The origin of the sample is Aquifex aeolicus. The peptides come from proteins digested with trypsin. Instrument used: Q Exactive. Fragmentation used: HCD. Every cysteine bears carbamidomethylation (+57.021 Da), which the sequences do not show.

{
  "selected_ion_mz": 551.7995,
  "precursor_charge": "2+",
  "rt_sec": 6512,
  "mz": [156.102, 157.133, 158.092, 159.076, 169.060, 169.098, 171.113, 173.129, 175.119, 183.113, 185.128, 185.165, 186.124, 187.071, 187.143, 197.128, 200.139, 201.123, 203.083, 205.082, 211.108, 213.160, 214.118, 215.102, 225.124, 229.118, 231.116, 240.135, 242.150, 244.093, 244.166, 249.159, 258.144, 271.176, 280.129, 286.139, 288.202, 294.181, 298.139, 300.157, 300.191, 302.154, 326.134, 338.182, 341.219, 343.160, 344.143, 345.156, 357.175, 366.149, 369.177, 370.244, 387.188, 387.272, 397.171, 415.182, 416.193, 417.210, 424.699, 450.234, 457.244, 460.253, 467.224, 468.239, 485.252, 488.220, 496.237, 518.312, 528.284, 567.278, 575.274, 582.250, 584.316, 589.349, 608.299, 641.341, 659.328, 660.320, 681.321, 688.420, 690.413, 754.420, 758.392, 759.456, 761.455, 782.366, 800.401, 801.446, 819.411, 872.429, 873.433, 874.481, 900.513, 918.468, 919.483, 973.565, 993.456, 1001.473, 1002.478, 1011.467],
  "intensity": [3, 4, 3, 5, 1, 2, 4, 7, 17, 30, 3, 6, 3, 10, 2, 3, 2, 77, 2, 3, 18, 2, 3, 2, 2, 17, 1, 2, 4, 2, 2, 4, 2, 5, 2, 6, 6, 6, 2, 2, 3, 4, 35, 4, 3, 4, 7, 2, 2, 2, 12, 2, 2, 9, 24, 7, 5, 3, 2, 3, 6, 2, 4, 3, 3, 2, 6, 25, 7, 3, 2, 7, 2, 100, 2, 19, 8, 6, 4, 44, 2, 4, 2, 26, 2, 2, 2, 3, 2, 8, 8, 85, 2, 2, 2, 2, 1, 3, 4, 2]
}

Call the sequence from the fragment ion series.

With m/z 551.7995 and charge 2+, the precursor has a neutral mass of 1101.584 Da.

For the y series, read from the C-terminus and start from water plus a proton (19.018):
y1 175.119: +156.101 = R
y2 288.202: +113.083 = L/I
y3 387.272: +99.070 = V
y4 518.312: +131.040 = M
y5 589.349: +71.037 = A
y6 688.420: +99.071 = V
y7 759.456: +71.036 = A
y8 874.481: +115.025 = D
Last y -> MH+ (whole peptide): 228.11 = a gap (could be D + L/I, or E + V, or M + P, in either order)

The b series is read from the N-terminus and starts from a proton (1.007):
b2 229.118: +228.111 = a gap (could be D + L/I, or E + V, or M + P, in either order)
b3 344.143: +115.025 = D
b4 415.182: +71.039 = A

What the steps support is [gap 228.111]DAVAMVLR; they leave the rest open. L stands for leucine or isoleucine, which have the same mass.

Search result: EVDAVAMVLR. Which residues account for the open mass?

The gap of 228.111 is EV, calculated 228.111.
Whole peptide: calculated 1101.585 Da, measured 1101.584.

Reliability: 0.99
Explained peaks: [(589.349, "y5"), (874.481, "y8"), (201.123, "a2"), (688.420, "y6"), (326.134, "b3-H2O"), (759.456, "y7"), (518.312, "y4"), (397.171, "b4-H2O"), (211.108, "b2-H2O"), (229.118, "b2"), (175.119, "y1"), (387.272, "y3"), (344.143, "b3"), (415.182, "b4"), (185.165, "int(VL-CO)"), (496.237, "b5-H2O"), (286.139, "int(VDA)"), (288.202, "y2"), (271.176, "y2-NH3"), (171.113, "int(AV)"), (302.154, "int(VAM)"), (242.150, "int(AVA)"), (158.092, "y1-NH3"), (567.278, "b6-H2O"), (387.188, "a4"), (215.102, "int(VD)"), (357.175, "int(DAVA)"), (213.160, "int(VL)"), (370.244, "y3-NH3"), (203.083, "int(AM)"), (231.116, "int(MV)")]
Another precursor seems to contribute: GEIQVIGATTVDEYR (3+, m/z 550.95): b2 187.071, b3 300.157, y2 338.182, y3 467.224, y4 582.250, y5 681.321, y6 782.366, y9 1011.467